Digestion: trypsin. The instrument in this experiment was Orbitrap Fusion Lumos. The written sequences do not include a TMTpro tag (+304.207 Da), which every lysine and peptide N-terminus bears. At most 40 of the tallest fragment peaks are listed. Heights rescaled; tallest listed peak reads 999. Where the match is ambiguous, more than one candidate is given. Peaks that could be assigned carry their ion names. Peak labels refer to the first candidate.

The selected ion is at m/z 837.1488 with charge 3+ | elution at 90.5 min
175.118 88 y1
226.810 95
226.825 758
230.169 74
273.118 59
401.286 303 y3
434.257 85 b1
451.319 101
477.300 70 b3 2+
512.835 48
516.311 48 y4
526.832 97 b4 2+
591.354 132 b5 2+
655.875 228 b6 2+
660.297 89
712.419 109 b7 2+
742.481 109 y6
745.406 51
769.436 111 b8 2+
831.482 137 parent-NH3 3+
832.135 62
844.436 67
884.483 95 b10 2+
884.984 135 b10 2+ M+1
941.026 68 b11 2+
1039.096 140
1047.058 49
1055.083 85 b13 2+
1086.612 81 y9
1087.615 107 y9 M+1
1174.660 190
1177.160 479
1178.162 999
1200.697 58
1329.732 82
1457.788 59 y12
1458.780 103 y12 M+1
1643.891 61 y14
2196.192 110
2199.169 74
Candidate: EKSVEELNTELLN(deam)LLR (99%)
Calculated mass: 2508.4296 Da
Matched intensity: 39%
Cleavages seen: 13 of 15
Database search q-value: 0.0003
Observed mass: 2508.425 Da